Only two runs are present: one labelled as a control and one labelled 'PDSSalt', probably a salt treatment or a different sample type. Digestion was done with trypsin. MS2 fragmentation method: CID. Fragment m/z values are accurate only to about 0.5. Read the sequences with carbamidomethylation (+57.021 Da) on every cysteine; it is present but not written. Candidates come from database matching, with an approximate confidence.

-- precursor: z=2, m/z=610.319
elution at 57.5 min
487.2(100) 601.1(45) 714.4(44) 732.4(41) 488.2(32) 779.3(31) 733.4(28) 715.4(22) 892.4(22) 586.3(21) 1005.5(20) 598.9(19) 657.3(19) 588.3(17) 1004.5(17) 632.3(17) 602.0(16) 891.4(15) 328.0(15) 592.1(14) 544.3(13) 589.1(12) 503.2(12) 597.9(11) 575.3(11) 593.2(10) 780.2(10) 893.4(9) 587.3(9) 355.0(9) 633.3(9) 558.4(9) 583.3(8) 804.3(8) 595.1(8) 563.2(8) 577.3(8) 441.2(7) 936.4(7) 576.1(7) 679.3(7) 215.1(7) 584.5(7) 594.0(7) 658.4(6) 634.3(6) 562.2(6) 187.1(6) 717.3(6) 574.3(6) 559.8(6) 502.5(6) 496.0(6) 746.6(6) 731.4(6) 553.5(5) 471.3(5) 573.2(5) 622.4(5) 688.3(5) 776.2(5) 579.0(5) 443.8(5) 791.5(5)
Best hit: LDVLFEDAAAR
Confidence in the match: 99%
Alternative assignments: none found
Modified residues: none
Formula: C54H86N14O18
Calculated mass: 1218.6245 Da
Matched intensity: 35%
Backbone bonds with an ion: 4 of 10
Measured neutral mass: 1218.623 Da
Explained peaks: {"b3": 328.0, "b4": 441.2, "y9-H2O^2": 487.2, "y5": 503.2, "b5": 588.3, "precursor-H2O^2": 601.1, "y6": 632.3, "y6 M+1": 633.3, "b6": 717.3, "y7": 779.3, "y7 M+1": 780.2, "a7": 804.3, "y8": 892.4, "y8 M+1": 893.4}